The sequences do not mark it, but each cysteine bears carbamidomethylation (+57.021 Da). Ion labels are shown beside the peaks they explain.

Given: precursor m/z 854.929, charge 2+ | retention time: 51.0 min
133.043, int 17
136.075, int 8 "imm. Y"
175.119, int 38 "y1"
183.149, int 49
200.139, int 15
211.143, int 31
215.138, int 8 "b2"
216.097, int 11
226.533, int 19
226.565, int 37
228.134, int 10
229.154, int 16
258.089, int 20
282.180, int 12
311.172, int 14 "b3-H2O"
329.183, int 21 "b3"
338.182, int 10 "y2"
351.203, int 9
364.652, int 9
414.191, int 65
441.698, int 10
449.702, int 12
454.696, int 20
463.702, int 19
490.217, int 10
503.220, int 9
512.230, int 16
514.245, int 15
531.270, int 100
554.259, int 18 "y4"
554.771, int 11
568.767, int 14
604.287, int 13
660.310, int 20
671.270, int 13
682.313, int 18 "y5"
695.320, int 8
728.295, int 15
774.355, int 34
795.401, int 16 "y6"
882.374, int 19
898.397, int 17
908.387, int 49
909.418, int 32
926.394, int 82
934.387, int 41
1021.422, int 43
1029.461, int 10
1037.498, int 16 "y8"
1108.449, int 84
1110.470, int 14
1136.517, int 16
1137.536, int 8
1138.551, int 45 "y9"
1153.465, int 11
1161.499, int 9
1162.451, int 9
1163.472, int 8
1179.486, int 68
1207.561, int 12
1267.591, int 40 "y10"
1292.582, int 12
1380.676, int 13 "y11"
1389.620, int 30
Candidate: LTNLETQNLQSEYR [0.99]
Mods: none | Calculated monoisotopic mass: 1707.8428 Da | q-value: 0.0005 | From protein: DNA gyrase subunit A (gyrA, A0ABX5QQI1) | Location: 445-458 | Species: Fervidobacterium changbaicum | Order not fixed by the main ion series: L1-T2, Q7-N8, S11-E12

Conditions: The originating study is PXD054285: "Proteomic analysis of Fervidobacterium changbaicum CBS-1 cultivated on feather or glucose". Derived from Fervidobacterium changbaicum. The sample: strain: CBS-1; genome: CP026721. Cleaved with trypsin. Note that the instrument was Orbitrap Exploris 480.